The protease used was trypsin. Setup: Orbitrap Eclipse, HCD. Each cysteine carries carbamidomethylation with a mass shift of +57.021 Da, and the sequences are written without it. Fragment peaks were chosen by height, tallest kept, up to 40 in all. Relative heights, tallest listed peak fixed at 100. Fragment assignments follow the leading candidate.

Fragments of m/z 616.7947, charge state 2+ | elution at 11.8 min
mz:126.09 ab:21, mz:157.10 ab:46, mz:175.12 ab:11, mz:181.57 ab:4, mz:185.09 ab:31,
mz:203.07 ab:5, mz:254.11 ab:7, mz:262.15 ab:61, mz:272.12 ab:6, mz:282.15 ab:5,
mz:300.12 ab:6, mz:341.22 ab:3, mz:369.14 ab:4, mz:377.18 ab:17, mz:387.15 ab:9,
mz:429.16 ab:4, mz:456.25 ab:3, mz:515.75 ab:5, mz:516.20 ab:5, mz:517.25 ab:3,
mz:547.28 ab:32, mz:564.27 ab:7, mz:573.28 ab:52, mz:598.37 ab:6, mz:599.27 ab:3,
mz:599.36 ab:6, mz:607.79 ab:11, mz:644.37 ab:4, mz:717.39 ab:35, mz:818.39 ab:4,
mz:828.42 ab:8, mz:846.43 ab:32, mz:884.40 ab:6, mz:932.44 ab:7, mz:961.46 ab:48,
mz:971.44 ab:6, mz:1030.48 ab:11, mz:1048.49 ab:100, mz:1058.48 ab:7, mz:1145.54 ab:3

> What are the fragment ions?
- y1 +R, 175.12
- y2 +S, 262.15
- y3 +D, 377.18
- y4 +K(ac), 547.28
- y5 +K(ac), 717.39
- y6 +E, 846.43
- y7 +D, 961.46
- y8 +S, 1048.49
- y9 +P, 1145.54
- y9++, 573.28
- b2 +SP, 185.09
- b3 +S, 272.12
- b4 +D, 387.15
- b5 +E, 516.20
- b8 +K(ac)K(ac)D, 971.44
- b9 +S, 1058.48
- y6-H2O, 828.42
- y8-H2O, 1030.48
- y8-H2O++, 515.75
- y9-H2O++, 564.27
- b3-H2O, 254.11
- b4-H2O, 369.14
- a2, 157.10
- precursor-H2O++, 607.79
- int SD, 203.07
- int PSD, 300.12
- int K(ac)K(ac), 341.22
- int PSDE, 429.16
- int K(ac)K(ac)D, 456.25
- int PSDEK(ac), 599.27
- immonium K(ac)-NH3, 126.09

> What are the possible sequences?
SPSDEK(ac)K(ac)DSR
Match confidence: very likely
Also possible: none found

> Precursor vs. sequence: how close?
The error is +5.5 ppm, given a calculated m/z of 616.7913.